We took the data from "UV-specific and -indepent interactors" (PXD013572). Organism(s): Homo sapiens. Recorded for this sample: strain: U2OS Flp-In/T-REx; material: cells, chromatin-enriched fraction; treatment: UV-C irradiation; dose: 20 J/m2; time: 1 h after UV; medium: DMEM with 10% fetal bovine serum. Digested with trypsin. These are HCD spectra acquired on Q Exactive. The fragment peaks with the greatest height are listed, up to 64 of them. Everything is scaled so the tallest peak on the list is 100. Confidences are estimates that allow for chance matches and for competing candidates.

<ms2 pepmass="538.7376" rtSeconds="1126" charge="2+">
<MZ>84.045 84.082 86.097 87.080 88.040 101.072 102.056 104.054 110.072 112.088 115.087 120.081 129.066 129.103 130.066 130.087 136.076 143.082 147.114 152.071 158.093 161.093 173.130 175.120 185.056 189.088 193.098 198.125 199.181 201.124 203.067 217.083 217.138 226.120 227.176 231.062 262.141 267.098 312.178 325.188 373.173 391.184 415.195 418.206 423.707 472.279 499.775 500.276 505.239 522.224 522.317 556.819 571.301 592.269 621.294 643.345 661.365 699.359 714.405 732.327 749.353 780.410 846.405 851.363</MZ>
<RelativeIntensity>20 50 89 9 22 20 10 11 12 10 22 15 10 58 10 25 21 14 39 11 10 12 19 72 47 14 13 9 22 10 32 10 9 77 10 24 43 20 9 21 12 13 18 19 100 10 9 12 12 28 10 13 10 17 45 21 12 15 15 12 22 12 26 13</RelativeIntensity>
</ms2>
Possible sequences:
* DDPQVMEDK [99%]
Mods: none | Precursor mass error: +10.6 ppm | Explained intensity: 45% | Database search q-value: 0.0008 | From protein: Proline-rich protein 3 (PRR3, P79522) | Residues: 147-155 | Measured neutral mass: 1075.461 Da | Order not shown by the fragments: none
Ion assignments:
84.045  imm(E-H2O)
84.082  imm(K-NH3)
88.040  a1
101.072  imm(Q)
102.056  imm(E)
104.054  imm(M)
129.103  y1-H2O
130.087  y1-NH3
147.114  y1
203.067  a2
231.062  b2
262.141  y2
325.188  int(PQV)
373.173  y3-H2O
391.184  y3
415.195  y7-NH3²⁺
423.707  y7²⁺
522.224  y4
621.294  y5
732.327  y6-NH3
749.353  y6
846.405  y7